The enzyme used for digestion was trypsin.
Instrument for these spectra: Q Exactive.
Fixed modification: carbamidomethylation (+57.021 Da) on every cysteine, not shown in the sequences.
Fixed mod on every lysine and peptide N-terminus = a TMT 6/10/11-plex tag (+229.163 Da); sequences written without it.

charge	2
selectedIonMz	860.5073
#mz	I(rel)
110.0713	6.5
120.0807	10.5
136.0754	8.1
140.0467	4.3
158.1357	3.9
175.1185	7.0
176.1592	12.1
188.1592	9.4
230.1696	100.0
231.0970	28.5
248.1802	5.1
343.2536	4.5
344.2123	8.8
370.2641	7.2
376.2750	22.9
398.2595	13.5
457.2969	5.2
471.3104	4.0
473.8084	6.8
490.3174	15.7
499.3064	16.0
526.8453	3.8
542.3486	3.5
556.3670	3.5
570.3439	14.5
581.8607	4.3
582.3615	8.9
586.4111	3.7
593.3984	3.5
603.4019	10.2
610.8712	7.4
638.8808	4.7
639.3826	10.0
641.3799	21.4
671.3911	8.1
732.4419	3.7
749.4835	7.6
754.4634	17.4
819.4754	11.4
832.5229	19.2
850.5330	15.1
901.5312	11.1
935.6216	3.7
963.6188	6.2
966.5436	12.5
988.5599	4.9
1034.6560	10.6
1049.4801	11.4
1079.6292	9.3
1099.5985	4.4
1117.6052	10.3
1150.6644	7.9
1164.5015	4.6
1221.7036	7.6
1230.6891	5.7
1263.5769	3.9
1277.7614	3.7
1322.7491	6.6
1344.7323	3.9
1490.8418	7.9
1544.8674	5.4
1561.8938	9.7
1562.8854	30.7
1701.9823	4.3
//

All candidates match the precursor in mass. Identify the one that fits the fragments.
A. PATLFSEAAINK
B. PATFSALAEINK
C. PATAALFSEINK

Candidate C, PATAALFSEINK. Number of matched b and y ions: 10 for A, 12 for B and 20 for C.

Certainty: secure
Peaks accounted for: 120.08 (imm(F)), 230.17 (cleaved tag), 370.26 (a2), 376.28 (y1), 398.26 (b2), 471.31 (a3), 490.32 (y2), 499.31 (b3), 542.35 (a4), 570.34 (b4), 603.40 (y3), 641.38 (b5), 732.44 (y4), 754.46 (b6), 819.48 (y5), 901.53 (b7), 966.54 (y6), 988.56 (b8), 1079.63 (y7), 1099.60 (b9-H2O), 1117.61 (b9), 1150.66 (y8), 1221.70 (y9), 1230.69 (b10), 1322.75 (y10), 1344.73 (b11)